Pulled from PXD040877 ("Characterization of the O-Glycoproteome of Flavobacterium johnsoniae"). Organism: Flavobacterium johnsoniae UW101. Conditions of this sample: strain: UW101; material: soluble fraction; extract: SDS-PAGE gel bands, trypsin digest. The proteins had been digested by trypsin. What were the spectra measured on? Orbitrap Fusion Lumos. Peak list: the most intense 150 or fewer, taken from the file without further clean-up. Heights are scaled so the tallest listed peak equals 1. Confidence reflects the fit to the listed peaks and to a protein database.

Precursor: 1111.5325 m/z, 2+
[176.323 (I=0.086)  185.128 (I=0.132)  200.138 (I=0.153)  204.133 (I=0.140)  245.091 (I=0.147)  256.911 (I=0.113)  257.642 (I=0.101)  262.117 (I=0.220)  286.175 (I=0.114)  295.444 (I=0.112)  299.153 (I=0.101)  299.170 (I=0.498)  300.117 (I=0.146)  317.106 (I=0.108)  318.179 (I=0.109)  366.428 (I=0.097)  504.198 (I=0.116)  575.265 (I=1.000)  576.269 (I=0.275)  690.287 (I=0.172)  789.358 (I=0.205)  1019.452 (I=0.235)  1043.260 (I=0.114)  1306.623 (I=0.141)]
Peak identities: 575.27 y5; 690.29 y6; 789.36 y7; 1019.45 y9; 185.13 b2; 299.17 b3; 300.12 int. DPS; 576.27 y5 iso1
Sequences that fit:
* IANLSEVDYVVTEVDPSDEK (confidence 90%)
Elemental formula: C96H152N22O38; Backbone bonds with an ion: 6 of 19; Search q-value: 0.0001; Protein: Transcriptional regulator, DeoR family (Fjoh_0673, A5FM66); Position in protein: 225-244; Taxon: Flavobacterium johnsoniae; Order not shown by the fragments: I1-A2, L4-V11, T12-E13, P16-K20